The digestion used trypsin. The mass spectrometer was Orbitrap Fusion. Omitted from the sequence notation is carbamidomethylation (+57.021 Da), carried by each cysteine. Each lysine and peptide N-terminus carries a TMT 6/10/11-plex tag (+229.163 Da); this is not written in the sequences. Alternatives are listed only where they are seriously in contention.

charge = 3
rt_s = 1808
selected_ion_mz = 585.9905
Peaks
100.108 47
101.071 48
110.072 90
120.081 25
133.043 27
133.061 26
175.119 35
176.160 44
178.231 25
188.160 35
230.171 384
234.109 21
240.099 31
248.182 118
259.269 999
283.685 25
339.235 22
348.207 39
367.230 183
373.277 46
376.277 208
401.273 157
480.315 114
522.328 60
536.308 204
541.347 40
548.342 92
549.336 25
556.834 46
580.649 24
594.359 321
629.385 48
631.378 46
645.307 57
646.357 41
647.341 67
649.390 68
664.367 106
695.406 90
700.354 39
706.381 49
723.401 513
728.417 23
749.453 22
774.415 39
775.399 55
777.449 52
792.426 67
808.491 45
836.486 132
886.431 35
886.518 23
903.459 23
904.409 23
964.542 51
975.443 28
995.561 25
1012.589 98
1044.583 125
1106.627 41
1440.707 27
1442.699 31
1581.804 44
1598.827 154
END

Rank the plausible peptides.
HLNELQQQCK
Estimated confidence: secure
Other candidates: -

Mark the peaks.
101.071  imm Q
110.072  imm H
133.043  imm C(cam)
230.171  intact tag
339.235  a1
367.230  b1
376.277  y1
480.315  b2
536.308  y2
594.359  b3
646.357  y3-H2O
647.341  y3-NH3
664.367  y3
695.406  a4
706.381  b4-NH3
723.401  b4
774.415  y4-H2O
775.399  y4-NH3
792.426  y4
808.491  a5
836.486  b5
903.459  y5-NH3
964.542  b6

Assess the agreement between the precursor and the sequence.
The theoretical m/z is 585.9907, which gives an error of -0.4 ppm.

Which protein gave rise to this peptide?
UPF0759 protein YunF (yunF, O32135), residues 233 to 242.

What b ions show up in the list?
b1, b2, b3, b4, b5 and b6.

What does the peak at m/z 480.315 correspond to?
Peak at m/z 480.315, assigned b2: the first 2 residues (HL), charge 1+.